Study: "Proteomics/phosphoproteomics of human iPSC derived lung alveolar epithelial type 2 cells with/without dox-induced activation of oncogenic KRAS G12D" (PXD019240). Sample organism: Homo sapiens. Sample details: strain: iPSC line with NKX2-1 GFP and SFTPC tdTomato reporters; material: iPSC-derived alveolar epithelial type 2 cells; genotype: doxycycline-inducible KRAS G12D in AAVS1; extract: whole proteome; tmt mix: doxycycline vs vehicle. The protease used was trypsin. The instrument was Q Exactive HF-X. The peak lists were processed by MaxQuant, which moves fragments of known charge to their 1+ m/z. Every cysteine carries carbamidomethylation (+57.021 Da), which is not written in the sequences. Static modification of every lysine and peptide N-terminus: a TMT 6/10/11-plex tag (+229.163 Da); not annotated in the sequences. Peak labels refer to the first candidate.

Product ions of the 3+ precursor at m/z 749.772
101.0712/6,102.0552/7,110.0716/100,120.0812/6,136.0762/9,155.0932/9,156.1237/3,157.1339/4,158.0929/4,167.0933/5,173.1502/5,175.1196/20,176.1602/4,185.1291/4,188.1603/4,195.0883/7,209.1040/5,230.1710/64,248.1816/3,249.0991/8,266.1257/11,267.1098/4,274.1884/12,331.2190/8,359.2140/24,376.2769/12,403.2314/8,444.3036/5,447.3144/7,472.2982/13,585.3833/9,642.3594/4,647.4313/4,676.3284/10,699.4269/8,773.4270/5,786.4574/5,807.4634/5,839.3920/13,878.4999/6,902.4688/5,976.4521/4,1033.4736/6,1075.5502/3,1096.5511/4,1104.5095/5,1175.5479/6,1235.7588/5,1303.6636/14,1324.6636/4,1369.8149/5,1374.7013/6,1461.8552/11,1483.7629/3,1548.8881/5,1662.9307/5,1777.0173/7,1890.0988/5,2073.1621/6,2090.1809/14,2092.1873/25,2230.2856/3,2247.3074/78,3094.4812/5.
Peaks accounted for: y1 = 376.2769; y2 = 447.3144; y4 = 647.4313; y5 = 807.4634; y6 = 878.4999; y7 = 1235.7588; y9 = 1461.8552; y10 = 1548.8881; y11 = 1662.9307; b1 = 359.2140; b2 = 472.2982; b3 = 585.3833; b4 = 699.4269; b5 = 786.4574; b8 = 1369.8149; a1 = 331.2190; a2 = 444.3036; parent = 2247.3074; int. PEKACS = 902.4688; E immonium = 102.0552; whole tag = 230.1710
Assignment: EILNSPEKACSLAK
Reliability: 0.99
Modified residues: only the fixed ones
Molecular formula: C90[13C]12H174N21[15N]3O29S
Calculated mass: 2246.2913 Da
Cleavages seen: 11 of 13
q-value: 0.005
Termini: one end was not made by the enzyme